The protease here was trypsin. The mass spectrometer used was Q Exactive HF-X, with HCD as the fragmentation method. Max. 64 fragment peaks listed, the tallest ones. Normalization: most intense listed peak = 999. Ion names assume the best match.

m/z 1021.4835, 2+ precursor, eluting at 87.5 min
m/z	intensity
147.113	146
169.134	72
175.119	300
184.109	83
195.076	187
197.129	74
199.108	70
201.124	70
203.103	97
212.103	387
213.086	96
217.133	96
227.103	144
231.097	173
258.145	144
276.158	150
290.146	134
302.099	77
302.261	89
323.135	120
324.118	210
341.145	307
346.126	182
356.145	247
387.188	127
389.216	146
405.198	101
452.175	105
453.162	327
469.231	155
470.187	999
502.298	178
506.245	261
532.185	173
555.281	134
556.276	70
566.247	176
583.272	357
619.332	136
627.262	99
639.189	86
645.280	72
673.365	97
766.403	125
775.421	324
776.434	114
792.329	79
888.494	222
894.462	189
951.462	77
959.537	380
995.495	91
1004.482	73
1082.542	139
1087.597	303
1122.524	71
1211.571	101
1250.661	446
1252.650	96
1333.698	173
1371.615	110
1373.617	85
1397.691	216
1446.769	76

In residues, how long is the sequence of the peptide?
17 amino acid residues.

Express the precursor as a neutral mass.
2040.952 Da [(m/z − 1.00728) × 2].

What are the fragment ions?
| m/z | ion |
|---|---|
| 175.119 | y(1) |
| 203.103 | a(2) |
| 213.086 | b(2)-H2O |
| 231.097 | b(2) |
| 290.146 | y(2) |
| 302.099 | int DAD |
| 346.126 | b(3) |
| 389.216 | y(3) |
| 502.298 | y(4) |
| 532.185 | b(5) |
| 627.262 | b(6)-H2O |
| 645.280 | b(6) |
| 775.421 | y(6) |
| 888.494 | y(7) |
| 959.537 | y(8) |
| 1087.597 | y(9) |
| 1250.661 | y(10) |
| 1333.698 | y(11)-CH4SO |
| 1397.691 | y(11) |

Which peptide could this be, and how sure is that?
#1 TEDADLM(+15.99)YQAIC(+57.02)ILVDR: very strong

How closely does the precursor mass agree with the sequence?
Expected m/z 1021.4821; deviation +1.4 ppm.

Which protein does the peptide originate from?
Uncharacterized protein (Esi_0465_0003, D7G251), residues 163 to 179.

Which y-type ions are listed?
y1, y2, y3, y4, y6, y7, y8, y9, y10 and y11.